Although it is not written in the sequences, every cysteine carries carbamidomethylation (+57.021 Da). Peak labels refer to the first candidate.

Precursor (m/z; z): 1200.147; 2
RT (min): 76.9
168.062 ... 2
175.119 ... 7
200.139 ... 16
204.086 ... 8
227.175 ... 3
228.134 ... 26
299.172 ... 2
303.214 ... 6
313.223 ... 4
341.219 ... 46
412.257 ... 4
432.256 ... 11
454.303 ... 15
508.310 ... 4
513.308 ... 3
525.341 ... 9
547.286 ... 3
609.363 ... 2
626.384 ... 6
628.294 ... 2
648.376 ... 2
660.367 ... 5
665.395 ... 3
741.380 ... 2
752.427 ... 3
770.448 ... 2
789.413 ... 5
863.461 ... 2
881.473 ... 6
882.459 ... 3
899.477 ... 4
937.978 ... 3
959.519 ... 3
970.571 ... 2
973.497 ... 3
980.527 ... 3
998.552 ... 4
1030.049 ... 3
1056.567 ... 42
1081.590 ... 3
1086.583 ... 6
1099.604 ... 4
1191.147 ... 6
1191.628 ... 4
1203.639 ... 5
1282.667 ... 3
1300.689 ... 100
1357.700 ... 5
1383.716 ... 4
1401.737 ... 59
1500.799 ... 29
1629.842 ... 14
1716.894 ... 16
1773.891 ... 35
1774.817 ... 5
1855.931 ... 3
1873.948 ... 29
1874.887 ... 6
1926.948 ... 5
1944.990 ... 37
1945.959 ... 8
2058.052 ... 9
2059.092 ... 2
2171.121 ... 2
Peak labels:
175.12: y1 +R
303.21: y2 +K
432.26: y3 +E
547.29: y4 +D
660.37: y5 +I
789.41: y6 +E
959.52: y8 +GL
1056.57: y9 +P
1203.64: y10 +F
1300.69: y11 +P
1401.74: y12 +T
1500.80: y13 +V
1629.84: y14 +E
1716.89: y15 +S
1773.89: y16 +G
937.98: y17++ +T
1945.96: y18 +A
973.50: y18++
2059.09: y19 +I
1030.05: y19++
1086.58: y20++ +L
228.13: b2 +NI
341.22: b3 +L
454.30: b4 +I
525.34: b5 +A
626.38: b6 +T
770.45: b8 +GS
899.48: b9 +E
998.55: b10 +V
1099.60: b11 +T
1282.67: y11-H2O
1383.72: y12-H2O
508.31: b5-NH3
609.36: b6-NH3
665.40: b7-H2O
752.43: b8-H2O
881.47: b9-H2O
882.46: b9-NH3
980.53: b10-H2O
1081.59: b11-H2O
200.14: a2
313.22: a3
1191.15: prec-H2O++
1191.63: prec-NH3++
227.18: internal IL
Possible sequences:
- NILIATGSEVTPFPGLEIDEKR | 99%
Modified residues: none | Calculated monoisotopic mass: 2398.2744 Da | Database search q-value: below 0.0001 | Protein match: Dihydrolipoyl dehydrogenase (SMACR_08297, A0A8S8ZJB7) | Location: 175-196

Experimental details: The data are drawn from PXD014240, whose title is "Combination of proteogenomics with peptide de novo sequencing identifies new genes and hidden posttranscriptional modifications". Organism(s): Sordaria macrospora. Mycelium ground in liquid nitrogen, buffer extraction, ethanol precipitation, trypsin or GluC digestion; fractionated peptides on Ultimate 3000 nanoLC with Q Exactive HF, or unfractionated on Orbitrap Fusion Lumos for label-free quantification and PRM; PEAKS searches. The sample: strain: R19027 (wild type); genotype: wild type; genome: PRJNA391581; material: mycelium; time: 7 days; medium: BMM liquid medium; method: trypsin digestion, pH 8. Proteolytic enzyme: trypsin.